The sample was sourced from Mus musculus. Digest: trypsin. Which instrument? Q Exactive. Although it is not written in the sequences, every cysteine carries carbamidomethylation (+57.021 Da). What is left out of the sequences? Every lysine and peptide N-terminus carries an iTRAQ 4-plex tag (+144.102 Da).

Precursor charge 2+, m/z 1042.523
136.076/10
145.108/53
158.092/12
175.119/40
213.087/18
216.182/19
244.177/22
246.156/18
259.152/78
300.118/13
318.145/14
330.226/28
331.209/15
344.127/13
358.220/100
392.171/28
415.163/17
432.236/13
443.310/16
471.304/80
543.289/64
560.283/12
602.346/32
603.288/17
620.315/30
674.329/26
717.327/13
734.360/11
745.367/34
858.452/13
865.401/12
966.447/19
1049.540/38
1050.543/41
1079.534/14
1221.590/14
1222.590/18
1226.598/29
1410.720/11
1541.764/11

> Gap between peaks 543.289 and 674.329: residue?
Taking the difference yields 131.040, in agreement with methionine (M), residue mass 131.040.

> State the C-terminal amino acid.
Arginine (R).

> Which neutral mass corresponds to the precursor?
2083.031 Da = 2 × (m/z − 1.00728).

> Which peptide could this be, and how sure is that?
VSPDMAIFITMNPGYAGR (confident, 99%)

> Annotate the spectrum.
136.076: imm Y, 145.108: tag ion, 158.092: y1-NH3, 175.119: y1, 216.182: a1, 244.177: b1, 300.118: internal-SPD, 318.145: internal-PGY, 331.209: b2, 344.127: internal-PDM, 415.163: internal-PDMA, 543.289: b4, 603.288: y6-NH3, 620.315: y6, 674.329: b5, 717.327: y7-NH3, 734.360: y7, 745.367: b6, 858.452: b7, 865.401: y8, 966.447: y9, 1079.534: y10, 1226.598: y11, 1410.720: y13, 1541.764: y14

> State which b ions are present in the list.
b1, b2, b4, b5, b6 and b7.

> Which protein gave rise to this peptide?
Cytoplasmic dynein 1 heavy chain 1 (Dync1h1, Q9JHU4), residues 2006 to 2023.

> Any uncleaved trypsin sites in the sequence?
No, none.

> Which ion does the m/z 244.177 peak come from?
The ion at m/z 244.177 is b1, corresponding to the first residue (V), charge 1+.